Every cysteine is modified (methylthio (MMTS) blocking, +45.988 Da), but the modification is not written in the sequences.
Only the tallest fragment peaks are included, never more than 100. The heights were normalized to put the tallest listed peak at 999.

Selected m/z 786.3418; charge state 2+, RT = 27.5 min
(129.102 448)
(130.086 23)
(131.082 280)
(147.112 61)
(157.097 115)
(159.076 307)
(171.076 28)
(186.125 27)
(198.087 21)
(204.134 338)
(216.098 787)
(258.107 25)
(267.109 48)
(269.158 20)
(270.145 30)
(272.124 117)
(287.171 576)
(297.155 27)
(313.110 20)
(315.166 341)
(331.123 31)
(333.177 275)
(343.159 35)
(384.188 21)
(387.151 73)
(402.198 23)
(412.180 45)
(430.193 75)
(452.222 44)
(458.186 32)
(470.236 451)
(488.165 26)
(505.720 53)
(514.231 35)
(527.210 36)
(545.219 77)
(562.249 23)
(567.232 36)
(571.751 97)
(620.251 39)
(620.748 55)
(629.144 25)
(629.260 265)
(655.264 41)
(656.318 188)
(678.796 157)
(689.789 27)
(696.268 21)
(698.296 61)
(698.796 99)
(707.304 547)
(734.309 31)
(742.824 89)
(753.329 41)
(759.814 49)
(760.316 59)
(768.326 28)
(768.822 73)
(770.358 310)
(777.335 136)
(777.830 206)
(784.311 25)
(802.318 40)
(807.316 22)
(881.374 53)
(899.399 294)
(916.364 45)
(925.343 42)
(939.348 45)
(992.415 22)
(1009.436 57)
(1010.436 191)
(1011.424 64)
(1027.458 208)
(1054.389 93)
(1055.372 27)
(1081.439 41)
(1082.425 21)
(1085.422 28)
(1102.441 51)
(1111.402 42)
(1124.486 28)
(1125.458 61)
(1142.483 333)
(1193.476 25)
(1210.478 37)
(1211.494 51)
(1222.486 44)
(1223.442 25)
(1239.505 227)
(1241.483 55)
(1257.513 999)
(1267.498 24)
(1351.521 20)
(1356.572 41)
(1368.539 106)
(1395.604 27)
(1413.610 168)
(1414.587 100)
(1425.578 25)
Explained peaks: y1 +K = 147.112; y2 +G = 204.134; y3 +E = 333.177; y4 +H = 470.236; y5 +W = 656.318; y6 +N = 770.358; y7 +E = 899.399; y8 +Q = 1027.458; y8²⁺ = 514.231; y9 +D = 1142.483; y9²⁺ = 571.751; y10 +D = 1257.513; y10²⁺ = 629.260; y11 +V = 1356.572; y11²⁺ = 678.796; y12 +G = 1413.610; y12²⁺ = 707.304; y13²⁺ +A = 742.824; b2 +SA = 159.076; b3 +G = 216.098; b4 +V = 315.166; b5 +D = 430.193; b6 +D = 545.219; b8 +QE = 802.318; b9 +N = 916.364; b10 +W = 1102.441; b11 +H = 1239.505; b11²⁺ = 620.251; b12 +E = 1368.539; b13 +G = 1425.578; y1-H2O = 129.102; y1-NH3 = 130.086; y2-H2O = 186.125; y4-H2O = 452.222; y6-NH3 = 753.329; y8-NH3 = 1010.436; y8-NH3²⁺ = 505.720; y9-H2O = 1124.486; y9-NH3 = 1125.458; y10-NH3²⁺ = 620.748; y12-H2O = 1395.604; y12-H2O²⁺ = 698.296; y12-NH3²⁺ = 698.796; y13-NH3²⁺ = 734.309; b3-H2O = 198.087; b4-H2O = 297.155; b5-H2O = 412.180; b6-H2O = 527.210; b7-H2O = 655.264; b8-H2O = 784.311; b10-NH3 = 1085.422; b11-NH3 = 1222.486; b12-NH3 = 1351.521; a2 = 131.082; a4 = 287.171; a5 = 402.198; parent-H2O²⁺ = 777.335; parent-NH3²⁺ = 777.830; GV internal = 157.097; QE internal = 258.107; HE internal = 267.109; GVD internal = 272.124; AGVD internal = 343.159; GVDD internal = 387.151; VDDQ internal = 458.186; DDQE internal = 488.165; ENWH internal = 567.232
Assignment: SAGVDDQENWHEGK (confidence 99%)
Elemental formula: C65H94N20O26
Calculated monoisotopic mass: 1570.6648 Da
Precursor error: +2.7 ppm
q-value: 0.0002
Protein match: Cytosol aminopeptidase (Lap3, Q68FS4)
Protein's organism: Rattus norvegicus

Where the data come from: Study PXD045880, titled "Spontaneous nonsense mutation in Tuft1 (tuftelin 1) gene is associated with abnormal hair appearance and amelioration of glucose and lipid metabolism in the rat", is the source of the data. Species of origin: Rattus norvegicus. Conditions of this sample: strain: BXH6 recombinant inbred; material: liver; genotype: wild type. Proteolytic enzyme: trypsin. MS/MS on Orbitrap Exploris 480, fragmentation by HCD.